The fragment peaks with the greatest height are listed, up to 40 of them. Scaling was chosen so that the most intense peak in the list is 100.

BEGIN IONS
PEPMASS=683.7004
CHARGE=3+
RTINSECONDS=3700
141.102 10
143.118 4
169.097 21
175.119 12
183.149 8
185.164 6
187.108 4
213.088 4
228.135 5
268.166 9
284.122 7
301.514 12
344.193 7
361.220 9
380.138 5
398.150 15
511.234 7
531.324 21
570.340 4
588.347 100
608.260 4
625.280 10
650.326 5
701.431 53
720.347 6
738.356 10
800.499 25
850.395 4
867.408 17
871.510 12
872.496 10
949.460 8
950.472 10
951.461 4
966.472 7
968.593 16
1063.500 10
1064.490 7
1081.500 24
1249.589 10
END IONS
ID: EMHLNLEVDPAVLGGISVR
Confidence in the match: 0.99
Modifications: none; Calculated mass: 2048.0725 Da; Error: +3.4 ppm; Cleavages seen: 13 of 18; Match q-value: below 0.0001; Neutral mass: 2048.079 Da
Peak labels: [(588.35, "y6"), (701.43, "y7"), (800.50, "y8"), (1081.50, "b9"), (169.10, "internal PA"), (531.32, "y5"), (867.41, "b7"), (968.59, "y10"), (398.15, "b3"), (175.12, "y1"), (738.36, "b6"), (1249.59, "b11"), (625.28, "b5"), (141.10, "internal PA-CO"), (361.22, "y3"), (268.17, "internal PAV"), (511.23, "b4"), (284.12, "internal DPA"), (344.19, "y3-NH3"), (966.47, "b8"), (720.35, "b6-H2O"), (380.14, "b3-H2O"), (228.14, "internal LN"), (570.34, "y6-H2O"), (213.09, "internal DP"), (187.11, "internal SV")]

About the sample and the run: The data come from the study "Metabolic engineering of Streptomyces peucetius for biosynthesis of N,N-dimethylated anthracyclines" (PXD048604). Source organism: Streptomyces peucetius subsp. caesius. The sample was digested using trypsin. Mass spectrometer: Q Exactive HF. Fragmentation method: HCD.